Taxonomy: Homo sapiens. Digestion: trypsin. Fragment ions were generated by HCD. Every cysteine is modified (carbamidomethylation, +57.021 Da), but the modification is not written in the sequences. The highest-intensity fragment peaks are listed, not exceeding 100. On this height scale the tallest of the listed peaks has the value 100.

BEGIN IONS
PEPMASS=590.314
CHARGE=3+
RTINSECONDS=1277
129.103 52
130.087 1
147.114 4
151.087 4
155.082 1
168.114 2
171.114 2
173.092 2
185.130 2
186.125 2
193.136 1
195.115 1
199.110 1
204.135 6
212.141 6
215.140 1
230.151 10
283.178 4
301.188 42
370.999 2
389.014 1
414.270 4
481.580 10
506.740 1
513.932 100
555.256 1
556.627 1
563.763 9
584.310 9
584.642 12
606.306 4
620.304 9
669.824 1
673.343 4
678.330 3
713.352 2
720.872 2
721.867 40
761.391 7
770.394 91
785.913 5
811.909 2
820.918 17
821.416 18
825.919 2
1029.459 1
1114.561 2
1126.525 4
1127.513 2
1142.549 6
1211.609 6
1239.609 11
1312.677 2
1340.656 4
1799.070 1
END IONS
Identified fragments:
m/z 513.93: y15^3
m/z 770.39: y15^2
m/z 129.10: y1-H2O
m/z 301.19: y3
m/z 721.87: y14^2
m/z 821.42: y16^2+i
m/z 820.92: y16^2
m/z 584.64: p-NH3^3
m/z 481.58: y14^3
m/z 230.15: b2
m/z 584.31: p-H2O^3
m/z 761.39: y15-H2O^2
m/z 204.14: y2
m/z 212.14: b2-H2O
m/z 673.34: y13^2
m/z 147.11: y1
m/z 283.18: y3-H2O
m/z 414.27: y4
m/z 678.33: b13^2
m/z 171.11: internal TP-CO
m/z 713.35: y14-NH3^2
m/z 811.91: b16^2
m/z 186.13: y2-H2O
m/z 195.12: internal PP
m/z 155.08: internal PG
m/z 130.09: y1-NH3
m/z 199.11: internal TP
m/z 669.82: b13-NH3^2
Interpretation: KTPPAGREETSSNLPGK, probability 99%
Share of listed intensity explained: 84%
Backbone bonds with an ion: 8 of 16
Taxon: Homo sapiens
Measured neutral mass: 1767.920 Da
Order not fixed by the main ion series: A5-N13